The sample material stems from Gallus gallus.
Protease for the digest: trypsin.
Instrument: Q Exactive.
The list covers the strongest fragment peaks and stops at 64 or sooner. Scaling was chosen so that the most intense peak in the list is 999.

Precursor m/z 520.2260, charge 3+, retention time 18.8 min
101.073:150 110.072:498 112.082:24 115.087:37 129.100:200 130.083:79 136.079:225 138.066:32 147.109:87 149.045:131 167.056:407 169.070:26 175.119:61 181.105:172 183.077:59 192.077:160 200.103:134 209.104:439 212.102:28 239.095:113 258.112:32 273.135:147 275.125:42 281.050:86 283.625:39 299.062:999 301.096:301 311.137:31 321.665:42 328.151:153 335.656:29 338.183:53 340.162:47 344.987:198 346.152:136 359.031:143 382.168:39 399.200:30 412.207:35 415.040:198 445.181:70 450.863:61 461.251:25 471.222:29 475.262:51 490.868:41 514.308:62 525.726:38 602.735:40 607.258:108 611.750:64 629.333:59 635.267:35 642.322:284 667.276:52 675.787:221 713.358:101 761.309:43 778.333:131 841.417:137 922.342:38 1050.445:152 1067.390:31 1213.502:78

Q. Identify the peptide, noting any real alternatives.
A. AHHYGSQC[Methylthio]DRPNK, high, 99%

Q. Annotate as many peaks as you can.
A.
mz,ion
110.072,Imm-H
209.104,b(2)
283.625,b(5) 2+
328.151,b(3)-H2O
382.168,b(7)-H2O 2+
445.181,int HYGS
450.863,y(11) 3+
514.308,y(4)
525.726,y(9) 2+
607.258,y(10) 2+
629.333,y(5)
635.267,b(6)-H2O
667.276,y(11)-NH3 2+
675.787,y(11) 2+
761.309,y(6)-NH3
778.333,y(6)
1050.445,y(9)
1213.502,y(10)